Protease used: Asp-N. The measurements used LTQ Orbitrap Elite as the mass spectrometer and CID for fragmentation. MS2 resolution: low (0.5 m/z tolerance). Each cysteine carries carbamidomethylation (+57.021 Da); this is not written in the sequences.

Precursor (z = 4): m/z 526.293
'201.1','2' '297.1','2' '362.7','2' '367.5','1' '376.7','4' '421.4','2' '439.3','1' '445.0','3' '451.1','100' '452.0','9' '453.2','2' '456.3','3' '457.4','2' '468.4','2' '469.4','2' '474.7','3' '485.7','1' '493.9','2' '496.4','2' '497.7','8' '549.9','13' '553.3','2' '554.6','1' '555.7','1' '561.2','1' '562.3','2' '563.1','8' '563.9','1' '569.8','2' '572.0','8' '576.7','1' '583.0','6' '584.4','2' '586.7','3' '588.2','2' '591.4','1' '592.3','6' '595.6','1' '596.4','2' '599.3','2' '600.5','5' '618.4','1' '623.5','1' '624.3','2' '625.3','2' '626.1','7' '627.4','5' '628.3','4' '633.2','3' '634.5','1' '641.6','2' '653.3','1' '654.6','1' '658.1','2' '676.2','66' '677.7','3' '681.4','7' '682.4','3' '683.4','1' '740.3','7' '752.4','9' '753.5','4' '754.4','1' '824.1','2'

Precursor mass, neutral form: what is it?
The calculation (m/z − 1.00728) × 4 returns 2101.143 Da.

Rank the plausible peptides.
DIKVPAGAPEGYRIGFRGKA
P(correct): 0.99
Alternative assignments: n/a

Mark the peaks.
- b8^2, 376.7
- y12^3, 451.1
- b4, 456.3
- y16^3, 549.9
- y10^2, 563.1
- b6, 624.3
- y11^2, 627.4
- y12^2, 676.2
- b7, 681.4
- b7 M+1, 682.4
- b8, 752.4
- b8 M+1, 753.5

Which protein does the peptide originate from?
DnaJ-related protein spj1 (spj1, O94625), residues 229 to 248.

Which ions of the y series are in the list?
y10, y11, y12 and y16.